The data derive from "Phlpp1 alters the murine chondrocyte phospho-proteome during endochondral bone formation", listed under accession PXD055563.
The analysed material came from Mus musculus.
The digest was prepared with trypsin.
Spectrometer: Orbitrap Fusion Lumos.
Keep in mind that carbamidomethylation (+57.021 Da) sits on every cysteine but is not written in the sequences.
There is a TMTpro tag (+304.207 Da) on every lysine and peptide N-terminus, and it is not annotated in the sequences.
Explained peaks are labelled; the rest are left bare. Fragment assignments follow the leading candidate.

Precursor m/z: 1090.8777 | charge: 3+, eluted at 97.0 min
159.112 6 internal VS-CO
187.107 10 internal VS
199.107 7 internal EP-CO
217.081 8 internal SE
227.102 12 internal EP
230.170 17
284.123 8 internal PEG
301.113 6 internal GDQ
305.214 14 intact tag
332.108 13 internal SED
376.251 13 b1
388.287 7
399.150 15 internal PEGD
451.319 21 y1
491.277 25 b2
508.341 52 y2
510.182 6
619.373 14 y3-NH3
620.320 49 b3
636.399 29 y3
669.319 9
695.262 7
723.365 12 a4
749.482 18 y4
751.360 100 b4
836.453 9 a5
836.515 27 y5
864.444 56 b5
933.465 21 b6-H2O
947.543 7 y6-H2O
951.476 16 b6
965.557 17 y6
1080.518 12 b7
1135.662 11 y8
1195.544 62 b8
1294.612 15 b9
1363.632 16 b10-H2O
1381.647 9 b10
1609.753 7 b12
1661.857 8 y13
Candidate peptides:
1. ADEMLSEDVSVEPEGDQGLESLQGK - secure
Molecular formula: C125[13C]14H226N30[15N]4O53S
Mass error: +0.2 ppm
Matched intensity: 94%
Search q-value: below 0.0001
From protein: Serine/threonine-protein kinase WNK1 (Wnk1, P83741)
Location: 1183-1207
Measured neutral mass: 3269.611 Da